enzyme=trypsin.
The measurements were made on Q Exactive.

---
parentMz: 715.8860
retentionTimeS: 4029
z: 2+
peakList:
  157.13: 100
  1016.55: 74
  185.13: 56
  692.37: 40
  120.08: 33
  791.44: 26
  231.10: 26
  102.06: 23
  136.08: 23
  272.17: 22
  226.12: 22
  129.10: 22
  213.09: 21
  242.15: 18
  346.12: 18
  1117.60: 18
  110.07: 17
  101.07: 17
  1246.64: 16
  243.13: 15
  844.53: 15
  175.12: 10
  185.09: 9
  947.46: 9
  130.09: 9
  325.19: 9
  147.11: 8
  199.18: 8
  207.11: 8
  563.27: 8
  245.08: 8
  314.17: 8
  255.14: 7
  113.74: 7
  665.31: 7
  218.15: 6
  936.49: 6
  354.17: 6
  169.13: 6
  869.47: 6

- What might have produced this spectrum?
  AIETPQVGSYIPR 99%

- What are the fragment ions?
  Q immonium 101.07 | E immonium 102.06 | Y immonium 136.08 | a2 157.13 | y1 175.12 | b2 185.13 | internal-ET-18 213.09 | internal-PQ 226.12 | internal-ET 231.10 | internal-IE 243.13 | y2-17 255.14 | y2 272.17 | b3 314.17 | internal-PQV 325.19 | y6 692.37 | y7 791.44 | y9 1016.55 | y10 1117.60 | y11 1246.64

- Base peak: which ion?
  m/z 157.13 is identified as a2, representing the first 2 residues (AI), charge 1+, minus CO.